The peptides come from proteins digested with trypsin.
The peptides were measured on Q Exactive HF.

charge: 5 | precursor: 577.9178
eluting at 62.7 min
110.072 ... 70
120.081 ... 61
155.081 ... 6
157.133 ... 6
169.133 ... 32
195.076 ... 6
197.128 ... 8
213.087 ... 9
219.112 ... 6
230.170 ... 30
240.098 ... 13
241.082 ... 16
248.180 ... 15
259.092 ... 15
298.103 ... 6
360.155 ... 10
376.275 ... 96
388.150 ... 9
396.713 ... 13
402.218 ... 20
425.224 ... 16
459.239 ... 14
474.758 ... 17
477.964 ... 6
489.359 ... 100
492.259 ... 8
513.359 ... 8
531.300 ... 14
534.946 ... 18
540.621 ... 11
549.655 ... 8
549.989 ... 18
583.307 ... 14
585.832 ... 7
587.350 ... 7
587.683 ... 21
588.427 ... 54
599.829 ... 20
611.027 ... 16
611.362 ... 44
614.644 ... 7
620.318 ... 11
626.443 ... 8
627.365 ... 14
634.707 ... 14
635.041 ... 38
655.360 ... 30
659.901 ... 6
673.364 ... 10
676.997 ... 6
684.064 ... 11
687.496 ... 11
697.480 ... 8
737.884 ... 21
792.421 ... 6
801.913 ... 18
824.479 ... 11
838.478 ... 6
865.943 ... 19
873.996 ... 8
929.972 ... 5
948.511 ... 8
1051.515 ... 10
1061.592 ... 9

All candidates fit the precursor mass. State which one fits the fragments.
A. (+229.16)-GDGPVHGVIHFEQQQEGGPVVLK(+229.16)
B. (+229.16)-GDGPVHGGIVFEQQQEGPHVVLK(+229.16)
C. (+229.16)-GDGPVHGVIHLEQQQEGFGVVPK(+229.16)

A
The b and y ions that match come to 24 for A, 10 for B and 12 for C.

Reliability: 99%
Peak assignments:
489.36 → y2
376.28 → y1
110.07 → H immonium
120.08 → F immonium
588.43 → y3
169.13 → PV-CO internal
655.36 → b5
230.17 → tag ion
737.88 → b12²⁺
599.83 → b10²⁺
402.22 → b2
865.94 → b14²⁺
801.91 → b13²⁺
534.95 → b13³⁺
474.76 → b8²⁺
425.22 → b7²⁺
531.30 → b9²⁺
627.37 → a5
459.24 → b3
396.71 → b6²⁺
620.32 → b15³⁺
687.50 → y4
673.36 → b11²⁺
1051.52 → b18²⁺
1061.59 → b9
948.51 → b8
492.26 → b12³⁺
197.13 → PV internal
155.08 → GP internal
792.42 → b6
929.97 → b15²⁺